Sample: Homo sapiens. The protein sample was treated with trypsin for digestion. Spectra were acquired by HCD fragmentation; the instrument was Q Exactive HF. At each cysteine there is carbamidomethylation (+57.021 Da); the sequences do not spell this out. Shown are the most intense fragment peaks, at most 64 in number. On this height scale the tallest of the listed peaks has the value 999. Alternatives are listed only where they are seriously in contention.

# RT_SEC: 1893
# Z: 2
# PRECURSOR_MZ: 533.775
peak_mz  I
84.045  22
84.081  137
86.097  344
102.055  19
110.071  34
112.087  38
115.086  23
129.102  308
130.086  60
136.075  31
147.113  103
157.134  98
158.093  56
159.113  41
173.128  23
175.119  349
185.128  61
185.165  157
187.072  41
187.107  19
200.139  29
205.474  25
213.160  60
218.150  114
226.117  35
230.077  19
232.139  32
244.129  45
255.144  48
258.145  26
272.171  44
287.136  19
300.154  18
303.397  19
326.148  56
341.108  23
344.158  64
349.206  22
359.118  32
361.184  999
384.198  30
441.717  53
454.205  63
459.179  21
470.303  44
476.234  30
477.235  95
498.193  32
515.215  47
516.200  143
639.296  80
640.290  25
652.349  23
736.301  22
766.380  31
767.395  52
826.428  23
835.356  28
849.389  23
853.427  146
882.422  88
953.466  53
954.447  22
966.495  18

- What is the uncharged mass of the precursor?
  The expression (m/z − 1.00728) × 2 evaluates to 1065.535 Da.

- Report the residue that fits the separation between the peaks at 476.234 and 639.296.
  The interval measures 163.062 and matches tyrosine (Y), residue mass 163.063.

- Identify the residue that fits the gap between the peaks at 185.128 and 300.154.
  The separation is 115.026, consistent with aspartate (D) at residue mass 115.027.

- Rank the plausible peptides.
  LADKYEEAK
Confidence in the match: 0.99

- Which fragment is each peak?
  y1 = 147.113 | y2 = 218.150 | y4 = 476.234 | y5 = 639.296 | y6 = 767.395 | y6^2 = 384.198 | y7 = 882.422 | y7^2 = 441.717 | y8 = 953.466 | y8^2 = 477.235 | b2 = 185.128 | b3 = 300.154 | b7 = 849.389 | y1-H2O = 129.102 | y1-NH3 = 130.086 | y2-H2O = 200.139 | a2 = 157.134 | imm. E-H2O = 84.045 | imm. K-NH3 = 84.081 | imm. L/I = 86.097 | imm. E = 102.055 | imm. Y = 136.075

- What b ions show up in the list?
  b2, b3 and b7.